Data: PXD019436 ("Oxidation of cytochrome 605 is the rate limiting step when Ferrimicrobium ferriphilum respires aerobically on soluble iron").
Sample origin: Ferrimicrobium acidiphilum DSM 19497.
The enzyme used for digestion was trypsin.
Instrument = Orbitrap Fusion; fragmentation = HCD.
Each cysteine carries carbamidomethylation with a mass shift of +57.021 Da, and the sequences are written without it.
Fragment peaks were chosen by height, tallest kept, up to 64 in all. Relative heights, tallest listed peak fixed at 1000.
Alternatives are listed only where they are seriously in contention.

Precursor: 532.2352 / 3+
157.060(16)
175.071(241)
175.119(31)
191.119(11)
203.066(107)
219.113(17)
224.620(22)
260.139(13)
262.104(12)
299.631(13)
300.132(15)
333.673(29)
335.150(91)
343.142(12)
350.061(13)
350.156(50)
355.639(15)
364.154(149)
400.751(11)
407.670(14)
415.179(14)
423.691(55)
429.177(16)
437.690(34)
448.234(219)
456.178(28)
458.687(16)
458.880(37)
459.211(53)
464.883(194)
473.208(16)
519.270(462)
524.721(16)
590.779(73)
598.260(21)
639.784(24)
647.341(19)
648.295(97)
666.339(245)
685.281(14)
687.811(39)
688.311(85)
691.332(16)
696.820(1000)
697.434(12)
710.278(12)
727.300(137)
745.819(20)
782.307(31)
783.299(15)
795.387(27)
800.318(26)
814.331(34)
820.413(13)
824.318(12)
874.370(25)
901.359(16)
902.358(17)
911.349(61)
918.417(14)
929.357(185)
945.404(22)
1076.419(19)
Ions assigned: 175.119 = y1 +R; 335.150 = y2 +C; 448.234 = y3 +L; 224.620 = y3 2+; 519.270 = y4 +A; 260.139 = y4 2+; 666.339 = y5 +F; 333.673 = y5 2+; 795.387 = y6 +E; 590.779 = y9 2+ +RDN; 648.295 = y10 2+ +D; 696.820 = y11 2+ +P; 464.883 = y11 3+; 203.066 = b2 +DS; 800.318 = b7; 929.357 = b8 +E; 1076.419 = b9 +F; 639.784 = y10-NH3 2+; 687.811 = y11-H2O 2+; 688.311 = y11-NH3 2+; 782.307 = b7-H2O; 911.349 = b8-H2O; 456.178 = b8-H2O 2+; 175.071 = a2; 901.359 = a8; 191.119 = internal-FA-CO; 219.113 = internal-FA; 598.260 = internal-PDRDN; 727.300 = internal-PDRDNE; 902.358 = a8 M+1
Call: DSPDRDNEFALCR
ID confidence: 0.99
Calculated monoisotopic mass: 1593.6842 Da | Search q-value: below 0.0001 | From protein: Uncharacterized protein (FEAC_20050, A0A0D8FSM5) | Residues: 89-101 | Species: Ferrimicrobium acidiphilum | Observed mass: 1593.684 Da | Order taken from the database: D1-S2, R5-N7